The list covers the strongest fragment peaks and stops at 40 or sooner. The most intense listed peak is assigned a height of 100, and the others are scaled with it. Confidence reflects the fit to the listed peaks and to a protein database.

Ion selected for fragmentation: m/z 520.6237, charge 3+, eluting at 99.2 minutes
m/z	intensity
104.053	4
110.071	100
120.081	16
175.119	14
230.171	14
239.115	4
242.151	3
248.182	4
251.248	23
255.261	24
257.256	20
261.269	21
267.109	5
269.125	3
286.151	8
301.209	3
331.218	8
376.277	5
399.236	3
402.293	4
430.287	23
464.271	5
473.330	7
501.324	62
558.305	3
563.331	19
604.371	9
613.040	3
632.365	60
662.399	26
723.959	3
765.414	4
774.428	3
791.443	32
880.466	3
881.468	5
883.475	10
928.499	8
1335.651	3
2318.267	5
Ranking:
1) (+229.16)-TVAMHEVFLQR (0.99)
PTMs: a TMT 6/10/11-plex tag on the N-terminus
Elemental formula: C67[13C]4H115N18[15N]O18S
Precursor mass error: -0.0 ppm
Explained intensity: 74%
Cleavages seen: 8 of 10
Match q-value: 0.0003
Interpreted peaks: 104.053 [Imm-M]; 110.071 [Imm-H]; 120.081 [Imm-F]; 175.119 [y1+]; 230.171 [cleaved tag]; 239.115 [int. HE-CO]; 242.151 [int. LQ]; 267.109 [int. HE]; 286.151 [y2-NH3+]; 331.218 [b1+]; 399.236 [y3-NH3+]; 402.293 [a2+]; 430.287 [b2+]; 473.330 [a3+]; 501.324 [b3+]; 563.331 [y4+]; 604.371 [a4+]; 632.365 [b4+]; 662.399 [y5+]; 791.443 [y6+]; 928.499 [y7+]

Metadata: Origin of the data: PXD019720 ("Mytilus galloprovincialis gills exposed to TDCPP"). Sampled organism(s): Mytilus galloprovincialis. Sample conditions: run type: fraction series; material: gills; mixed conditions: control, solvent control (acetone) and TDCPP 10 µg/L at 7 and 28 days; extract: high pH reversed-phase peptide fraction; fraction: fraction 6. Proteins were proteolysed with trypsin. These spectra were measured on LTQ Orbitrap Elite.